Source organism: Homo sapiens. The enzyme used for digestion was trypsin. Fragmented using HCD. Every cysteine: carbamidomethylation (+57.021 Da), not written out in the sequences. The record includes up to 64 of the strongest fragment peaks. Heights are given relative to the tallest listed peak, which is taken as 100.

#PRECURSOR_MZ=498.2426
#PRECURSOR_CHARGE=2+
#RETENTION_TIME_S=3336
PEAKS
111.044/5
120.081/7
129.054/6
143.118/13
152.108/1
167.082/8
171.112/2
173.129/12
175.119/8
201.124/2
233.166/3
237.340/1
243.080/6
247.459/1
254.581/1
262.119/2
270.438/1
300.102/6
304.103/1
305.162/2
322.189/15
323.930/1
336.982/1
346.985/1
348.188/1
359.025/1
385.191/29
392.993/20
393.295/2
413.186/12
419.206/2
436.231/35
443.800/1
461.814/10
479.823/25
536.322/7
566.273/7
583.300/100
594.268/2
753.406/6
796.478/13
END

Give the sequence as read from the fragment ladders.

The neutral mass calculated from the precursor m/z 498.2426 and charge 2+ is 994.471 Da.

Beginning at water plus a proton (19.018), read the y ions from the C-terminus:
y1 175.119: +156.101 = R
y2 322.189: +147.070 = F
y3 436.231: +114.042 = N
y4 583.300: +147.069 = F
y6 753.406: +170.106 = a gap, perhaps A + V, or G + L/I
From the end of the y ladder to the whole peptide (MH+): 242.07 = a gap, not read here

b series, N-terminal end first, starting from the mass of a proton (1.007):
b ion 243.080: +242.073 = a gap, not read here
b ion 300.102: +57.022 = G
b ion 413.186: +113.084 = L/I

Putting the steps together: <242.073>GLFNFR. This is not a full sequence. Each L may be isoleucine.

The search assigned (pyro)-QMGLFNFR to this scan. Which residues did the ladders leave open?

Gap 242.073 -> (pyro)-QM (242.073)
Its calculated mass is 994.469 Da, and the precursor gives 994.471.

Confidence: 0.99
Peak identities: 120.081: imm(F), 143.118: internal GL-CO, 171.112: internal GL, 175.119: y(1), 243.080: b(2), 262.119: internal FN, 300.102: b(3), 305.162: y(2)-NH3, 322.189: y(2), 385.191: a(4), 413.186: b(4), 419.206: y(3)-NH3, 436.231: y(3), 566.273: y(4)-NH3, 583.300: y(4), 753.406: y(6)